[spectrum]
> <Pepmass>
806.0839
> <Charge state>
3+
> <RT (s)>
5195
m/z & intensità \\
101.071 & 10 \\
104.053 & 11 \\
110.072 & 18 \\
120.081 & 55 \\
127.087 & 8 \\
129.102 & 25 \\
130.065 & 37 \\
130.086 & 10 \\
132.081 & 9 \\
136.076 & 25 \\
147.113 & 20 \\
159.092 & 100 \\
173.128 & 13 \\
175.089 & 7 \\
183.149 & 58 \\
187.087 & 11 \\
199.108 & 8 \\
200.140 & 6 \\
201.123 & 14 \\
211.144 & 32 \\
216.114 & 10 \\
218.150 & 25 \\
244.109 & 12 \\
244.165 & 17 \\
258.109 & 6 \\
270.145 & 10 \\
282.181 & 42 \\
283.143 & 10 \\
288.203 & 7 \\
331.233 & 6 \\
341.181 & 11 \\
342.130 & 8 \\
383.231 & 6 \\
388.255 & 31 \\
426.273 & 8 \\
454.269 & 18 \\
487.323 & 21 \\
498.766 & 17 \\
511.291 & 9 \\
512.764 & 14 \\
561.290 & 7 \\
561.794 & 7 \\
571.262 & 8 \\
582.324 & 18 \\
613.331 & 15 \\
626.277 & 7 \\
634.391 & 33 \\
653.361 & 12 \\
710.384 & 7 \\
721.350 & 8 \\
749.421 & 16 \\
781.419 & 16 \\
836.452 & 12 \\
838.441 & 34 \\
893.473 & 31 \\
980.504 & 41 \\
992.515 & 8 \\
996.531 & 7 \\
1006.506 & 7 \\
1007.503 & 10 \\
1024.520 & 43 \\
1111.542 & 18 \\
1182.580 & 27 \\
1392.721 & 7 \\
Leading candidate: APTAIQAQGWPIAMSGSN(deam)FVGIAK
Assignment confidence: confident
Modified residues: deamidation on N18
Formula: C109H170N28O32S
Theoretical neutral mass: 2415.2257 Da
Explained intensity: 77%
Residues the ladder does not order: A1-T3, P11-I12
Annotated peaks:
mz,ion
101.071,immonium Q
104.053,immonium M
120.081,immonium F
129.102,y1-H2O
130.086,y1-NH3
147.113,y1
159.092,immonium W
183.149,int(PI-CO)
199.108,int(PT)
200.140,y2-H2O
201.123,y2-NH3
211.144,int(PI)
216.114,int(GW-CO)
218.150,y2
244.109,int(GW)
244.165,y5 2+
270.145,b3
282.181,int(PIA)
331.233,y3
341.181,b4
383.231,int(PTAI)
388.255,y4
426.273,a5
454.269,b5
487.323,y5
511.291,int(PTAIQ)
582.324,b6
634.391,y6
653.361,b7
749.421,y7
781.419,b8
836.452,y8
838.441,b9
893.473,y9
980.504,y10
996.531,a10
1006.506,b10-H2O
1024.520,b10
1111.542,y11
1182.580,y12
1392.721,y14

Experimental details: Organism(s): Drosophila melanogaster. Digested with trypsin. The measurements used Q Exactive as the mass spectrometer and HCD for fragmentation.